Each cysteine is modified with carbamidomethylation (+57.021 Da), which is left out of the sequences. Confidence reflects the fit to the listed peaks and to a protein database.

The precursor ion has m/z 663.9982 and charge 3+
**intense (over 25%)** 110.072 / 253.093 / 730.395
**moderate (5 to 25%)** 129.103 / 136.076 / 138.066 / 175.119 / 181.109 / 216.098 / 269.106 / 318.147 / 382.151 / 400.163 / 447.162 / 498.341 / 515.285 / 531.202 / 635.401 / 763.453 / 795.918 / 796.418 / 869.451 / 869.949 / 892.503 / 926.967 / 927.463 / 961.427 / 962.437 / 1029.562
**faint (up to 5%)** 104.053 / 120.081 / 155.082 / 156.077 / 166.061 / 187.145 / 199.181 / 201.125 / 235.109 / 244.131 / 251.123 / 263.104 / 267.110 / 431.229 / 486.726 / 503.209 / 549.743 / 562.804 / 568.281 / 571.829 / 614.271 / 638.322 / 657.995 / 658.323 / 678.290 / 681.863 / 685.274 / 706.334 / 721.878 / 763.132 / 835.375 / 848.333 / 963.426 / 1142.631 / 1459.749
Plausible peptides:
1. HDFMPGYLHEQHPLLR (0.99)
PTMs: none
Chemical formula: C91H132N26O23S
Error: +2.4 ppm
Share of listed intensity explained: 84%
Species: Marchantia polymorpha
Precursor neutral mass: 1988.973 Da
Order not shown by the fragments: P13-L15
Ion assignments:
imm H 110.072
b_2 253.093
y_12^2+ 730.395
y_4 498.341
y_1 175.119
y_7 892.503
y_8 1029.562
y_8^2+ 515.285
b_3 400.163
b_3-18 382.151
y_5 635.401
b_4 531.202
y_15^2+ 13C 927.463
y_6 763.453
imm Y 136.076
y_15^2+ 926.967
y_14^2+ 13C 869.949
y_13^2+ 13C 796.418
b_8 13C 962.437
b_8 961.427
y_14^2+ 869.451
y_13^2+ 795.918
int PGY 318.147
b_10^2+ 614.271
b_6 685.274
b_7 848.333
p-17^3+ 658.323
int DF 263.104
a_4 503.209
y_12-17^2+ 721.878
imm M 104.053
imm F 120.081
y_9^2+ 571.829
b_9^2+ 549.743
int HE 267.110
b_11^2+ 678.290
int DF-28 235.109
int PG 155.082
y_9 1142.631
p-18^3+ 657.995
int PGYL 431.229
y_11^2+ 681.863

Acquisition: Species of origin: Marchantia polymorpha. Digestion: trypsin. Instrument and fragmentation method: Q Exactive, HCD.